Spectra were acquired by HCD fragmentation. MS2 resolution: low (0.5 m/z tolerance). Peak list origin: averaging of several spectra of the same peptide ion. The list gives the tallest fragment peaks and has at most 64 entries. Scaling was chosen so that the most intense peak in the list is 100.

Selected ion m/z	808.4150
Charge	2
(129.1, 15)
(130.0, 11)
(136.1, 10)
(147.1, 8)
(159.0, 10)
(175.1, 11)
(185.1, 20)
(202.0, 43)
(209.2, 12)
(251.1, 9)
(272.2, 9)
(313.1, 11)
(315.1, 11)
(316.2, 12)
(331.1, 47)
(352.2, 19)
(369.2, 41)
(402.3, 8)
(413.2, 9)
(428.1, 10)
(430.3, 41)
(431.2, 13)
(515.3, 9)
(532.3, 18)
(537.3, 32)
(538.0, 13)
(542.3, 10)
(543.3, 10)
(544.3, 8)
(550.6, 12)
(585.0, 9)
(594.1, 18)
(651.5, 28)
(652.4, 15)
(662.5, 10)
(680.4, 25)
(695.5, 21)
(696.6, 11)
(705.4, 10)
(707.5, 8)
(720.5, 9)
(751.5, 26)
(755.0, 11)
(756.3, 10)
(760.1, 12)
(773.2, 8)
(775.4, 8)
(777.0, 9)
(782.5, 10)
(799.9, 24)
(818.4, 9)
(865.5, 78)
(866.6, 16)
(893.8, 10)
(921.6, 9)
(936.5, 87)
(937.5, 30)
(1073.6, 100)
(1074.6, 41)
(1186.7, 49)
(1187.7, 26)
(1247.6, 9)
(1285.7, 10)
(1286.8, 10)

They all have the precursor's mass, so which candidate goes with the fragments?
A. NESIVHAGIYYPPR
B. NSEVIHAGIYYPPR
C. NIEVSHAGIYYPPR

B, sequence NSEVIHAGIYYPPR. b and y ions matched in the spectrum: 17 for A, 22 for B and 15 for C.

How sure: secure, 99%
Explained peaks: 175.1 (y1+) | 272.2 (y2+) | 369.2 (y3+) | 532.3 (y4+) | 695.5 (y5+) | 865.5 (y7+) | 936.5 (y8+) | 1073.6 (y9+) | 537.3 (y9++) | 1186.7 (y10+) | 594.1 (y10++) | 1285.7 (y11+) | 202.0 (b2+) | 331.1 (b3+) | 430.3 (b4+) | 543.3 (b5+) | 680.4 (b6+) | 921.6 (b9+) | 1247.6 (b11+) | 352.2 (y3-NH3+) | 185.1 (b2-NH3+) | 313.1 (b3-H2O+) | 413.2 (b4-NH3+) | 402.3 (a4+) | 515.3 (a5+ or y4-NH3+) | 751.5 (b7+ or y13++) | 136.1 (immonium Y) | 431.2 (b4+ iso1) | 696.6 (y5+ iso1) | 866.6 (y7+ iso1) | 937.5 (y8+ iso1) | 1074.6 (y9+ iso1) | 1187.7 (y10+ iso1) | 1286.8 (y11+ iso1)